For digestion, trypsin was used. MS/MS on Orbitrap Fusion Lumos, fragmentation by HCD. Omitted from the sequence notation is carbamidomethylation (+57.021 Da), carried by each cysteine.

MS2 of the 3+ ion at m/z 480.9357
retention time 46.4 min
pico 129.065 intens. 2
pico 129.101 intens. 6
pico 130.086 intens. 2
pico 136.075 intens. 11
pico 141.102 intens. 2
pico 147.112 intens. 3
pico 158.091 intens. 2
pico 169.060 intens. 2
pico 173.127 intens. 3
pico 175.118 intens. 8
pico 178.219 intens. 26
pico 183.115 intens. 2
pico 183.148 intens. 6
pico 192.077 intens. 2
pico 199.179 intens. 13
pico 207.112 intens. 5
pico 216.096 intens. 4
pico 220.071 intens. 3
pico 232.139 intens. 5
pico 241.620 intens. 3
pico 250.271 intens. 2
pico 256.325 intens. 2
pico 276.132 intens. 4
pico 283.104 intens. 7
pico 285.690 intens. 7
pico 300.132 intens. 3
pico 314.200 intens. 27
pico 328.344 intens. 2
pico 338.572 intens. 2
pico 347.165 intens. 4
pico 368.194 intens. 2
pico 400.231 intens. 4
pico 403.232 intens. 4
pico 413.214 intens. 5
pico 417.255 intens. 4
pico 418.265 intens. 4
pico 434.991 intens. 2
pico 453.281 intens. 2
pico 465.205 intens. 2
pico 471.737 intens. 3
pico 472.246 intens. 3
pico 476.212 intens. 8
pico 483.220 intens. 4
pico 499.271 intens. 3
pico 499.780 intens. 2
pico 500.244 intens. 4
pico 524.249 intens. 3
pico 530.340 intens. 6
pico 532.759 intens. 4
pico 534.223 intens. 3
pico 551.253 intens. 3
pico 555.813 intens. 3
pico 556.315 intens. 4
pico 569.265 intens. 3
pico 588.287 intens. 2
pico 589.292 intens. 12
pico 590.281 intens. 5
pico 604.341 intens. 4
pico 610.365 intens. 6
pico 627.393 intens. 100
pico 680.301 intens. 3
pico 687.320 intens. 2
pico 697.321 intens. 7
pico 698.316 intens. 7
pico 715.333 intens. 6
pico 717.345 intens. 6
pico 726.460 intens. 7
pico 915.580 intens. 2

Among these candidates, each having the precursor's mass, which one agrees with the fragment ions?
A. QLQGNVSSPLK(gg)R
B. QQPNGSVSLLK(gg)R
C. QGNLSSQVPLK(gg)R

Best fit: C

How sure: firm, 99%
Fragment assignments: 158.091 a2, 169.060 b2-NH3, 175.118 y1, 216.096 internal SQ, 283.104 b3-NH3, 300.132 b3, 314.200 y4++, 400.231 y2-NH3, 413.214 b4, 417.255 y2, 453.281 internal PLK(gg), 483.220 b5-NH3, 500.244 b5, 530.340 y3, 569.265 b6-H2O, 610.365 y4-NH3, 627.393 y4, 697.321 b7-H2O, 698.316 b7-NH3, 715.333 b7, 726.460 y5